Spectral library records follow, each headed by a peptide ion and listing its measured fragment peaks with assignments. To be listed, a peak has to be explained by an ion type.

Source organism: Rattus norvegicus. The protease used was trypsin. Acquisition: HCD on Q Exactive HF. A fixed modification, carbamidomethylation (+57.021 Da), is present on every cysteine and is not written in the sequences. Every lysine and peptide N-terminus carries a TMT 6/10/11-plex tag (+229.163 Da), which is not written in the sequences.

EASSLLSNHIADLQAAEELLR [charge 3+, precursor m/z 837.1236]
  {110.072, 100.0} <immonium H>
  {175.119, 27.0} <y1>
  {230.171, 32.0} <tag ion>
  {530.330, 8.9} <y4>
  {576.302, 8.4} <b9-17(2+)>
  {584.813, 81.0} <b9(2+)>
  {604.314, 7.5} <b4>
  {641.355, 27.5} <b10(2+)>
  {676.873, 18.0} <b11(2+)>
  {730.413, 12.6} <y6>
  {734.389, 38.3} <b12(2+)>
  {739.903, 8.5} <y13(2+)>
  {790.931, 9.4} <b13(2+)>
  {801.453, 20.9} <y7>
  {830.485, 19.1} <b6>
  {854.959, 9.4} <b14(2+)>
  {890.477, 7.8} <b15(2+)>
  {917.513, 18.4} <b7>
  {929.507, 18.6} <y8>
  {1013.551, 13.2} <b8-18>
  {1031.560, 45.1} <b8>
  {1042.594, 24.8} <y9>
  {1157.617, 24.1} <y10>
  {1228.657, 82.4} <y11>
  {1341.738, 22.5} <y12>
Est. probability: 99%

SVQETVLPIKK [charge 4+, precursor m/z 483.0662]
  {101.072, 3.8} <immonium Q>
  {102.056, 6.8} <immonium E>
  {230.171, 13.7} <tag ion>
  {315.229, 5.7} <y4(3+)>
  {317.203, 2.7} <b1>
  {367.271, 7.4} <y2(2+)>
  {376.276, 19.5} <y1>
  {416.272, 11.6} <b2>
  {423.814, 5.2} <y3(2+)>
  {472.340, 100.0} <y4(2+)>
  {528.882, 23.8} <y5(2+)>
  {544.330, 14.0} <b3>
  {578.418, 6.7} <y6(2+)>
  {628.941, 2.6} <y7(2+)>
  {645.375, 2.4} <a4>
  {673.373, 12.1} <b4>
  {756.413, 12.8} <b5-18>
  {774.421, 15.1} <b5>
  {845.489, 2.0} <a6>
  {855.484, 2.8} <b6-18>
  {873.490, 9.2} <b6>
Est. probability: 99%